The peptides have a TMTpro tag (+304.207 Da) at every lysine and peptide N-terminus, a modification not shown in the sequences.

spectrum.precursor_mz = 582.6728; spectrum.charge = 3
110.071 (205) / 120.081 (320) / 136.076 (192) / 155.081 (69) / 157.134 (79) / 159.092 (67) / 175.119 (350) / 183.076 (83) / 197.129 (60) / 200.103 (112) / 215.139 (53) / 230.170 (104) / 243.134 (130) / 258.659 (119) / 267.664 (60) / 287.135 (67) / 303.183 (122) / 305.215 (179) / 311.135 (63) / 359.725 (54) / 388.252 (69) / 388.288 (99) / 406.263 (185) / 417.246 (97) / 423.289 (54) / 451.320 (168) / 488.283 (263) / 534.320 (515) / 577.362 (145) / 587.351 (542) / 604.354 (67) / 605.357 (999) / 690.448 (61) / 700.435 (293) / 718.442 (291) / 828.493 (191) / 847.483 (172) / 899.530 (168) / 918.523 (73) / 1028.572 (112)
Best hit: TQALEAQIVALER
How sure: very strong, 99%
Modifications: only the fixed ones; Molecular formula: C70[13C]7H133N19[15N]2O24; Theoretical neutral mass: 1745.0008 Da; Backbone bonds with an ion: 11 of 12; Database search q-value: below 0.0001; Protein match: Golgin subfamily A member 1 (GOLGA1, Q92805)
Explained peaks: 175.119 -> y1; 200.103 -> int(QA); 215.139 -> int(LE-CO); 243.134 -> int(LE); 287.135 -> y2-NH3; 305.215 -> intact tag; 406.263 -> b1; 417.246 -> y3; 488.283 -> y4; 534.320 -> b2; 577.362 -> a3; 587.351 -> y5; 605.357 -> b3; 690.448 -> a4; 700.435 -> y6; 718.442 -> b4; 828.493 -> y7; 847.483 -> b5; 899.530 -> y8; 918.523 -> b6; 1028.572 -> y9

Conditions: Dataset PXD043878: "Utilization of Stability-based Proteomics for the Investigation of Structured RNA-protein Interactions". The sample originates from Homo sapiens. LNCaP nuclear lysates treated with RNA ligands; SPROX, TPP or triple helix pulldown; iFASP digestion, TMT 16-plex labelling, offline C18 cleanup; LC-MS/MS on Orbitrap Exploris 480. Sample conditions: strain: LNCaP; material: nuclear lysate. Proteins were digested with trypsin. Acquisition details: instrument Orbitrap Exploris 480, fragmentation HCD.